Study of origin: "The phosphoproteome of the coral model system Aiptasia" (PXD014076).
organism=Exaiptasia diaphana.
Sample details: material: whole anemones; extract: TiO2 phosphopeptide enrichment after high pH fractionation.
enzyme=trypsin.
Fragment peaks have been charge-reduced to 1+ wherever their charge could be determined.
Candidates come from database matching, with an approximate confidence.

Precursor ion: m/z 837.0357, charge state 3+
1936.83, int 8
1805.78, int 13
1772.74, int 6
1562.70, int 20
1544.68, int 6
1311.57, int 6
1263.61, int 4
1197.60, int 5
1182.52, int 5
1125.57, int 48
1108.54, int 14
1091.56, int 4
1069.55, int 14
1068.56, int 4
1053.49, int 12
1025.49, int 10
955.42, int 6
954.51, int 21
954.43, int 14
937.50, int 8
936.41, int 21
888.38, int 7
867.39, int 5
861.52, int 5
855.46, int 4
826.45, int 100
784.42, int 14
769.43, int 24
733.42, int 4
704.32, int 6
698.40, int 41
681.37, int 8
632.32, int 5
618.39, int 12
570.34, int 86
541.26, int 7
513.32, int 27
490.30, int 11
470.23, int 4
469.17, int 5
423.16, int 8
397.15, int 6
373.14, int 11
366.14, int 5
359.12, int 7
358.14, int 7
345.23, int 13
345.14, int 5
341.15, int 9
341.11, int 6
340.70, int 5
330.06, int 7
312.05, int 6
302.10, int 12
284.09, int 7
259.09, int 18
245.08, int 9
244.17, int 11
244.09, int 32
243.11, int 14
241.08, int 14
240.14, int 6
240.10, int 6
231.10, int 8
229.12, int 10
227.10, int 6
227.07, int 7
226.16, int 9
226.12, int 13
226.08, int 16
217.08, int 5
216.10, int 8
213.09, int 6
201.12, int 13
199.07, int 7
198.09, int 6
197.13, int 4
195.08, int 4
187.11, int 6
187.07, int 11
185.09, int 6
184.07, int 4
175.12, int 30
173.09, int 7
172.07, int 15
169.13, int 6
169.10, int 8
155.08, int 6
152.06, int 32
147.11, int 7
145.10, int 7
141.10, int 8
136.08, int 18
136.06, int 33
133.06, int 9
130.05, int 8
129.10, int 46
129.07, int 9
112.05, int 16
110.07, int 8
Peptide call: NGAN(deam)GADGEAGEDGPAGNQGAQGPAGLR (75%) or N(deam)GANGADGEAGEDGPAGNQGAQGPAGLR (10%)
Annotated peaks, taking the likeliest candidate:
m/z 826.45: y9+
m/z 570.34: y6+
m/z 1125.57: y12+
m/z 698.40: y7+
m/z 244.09: internal GAN(deam)
m/z 175.12: y1+
m/z 513.32: y5+
m/z 769.43: y8+
m/z 954.51: y10+
m/z 226.08: b3-NH3+
m/z 172.07: b2+
m/z 243.11: b3+
m/z 1108.54: y12-NH3+
m/z 345.23: y3+
m/z 226.12: internal GPA
m/z 302.10: internal DGE
m/z 373.14: internal ADGE
m/z 341.15: internal DGPA
m/z 681.37: y7-NH3+
m/z 359.12: internal N(deam)GAD
m/z 284.09: internal DGE-H2O
m/z 358.14: b4+
m/z 397.15: b5-H2O+
m/z 341.11: b4-NH3+
m/z 469.17: b6-NH3+
m/z 1068.56: y11+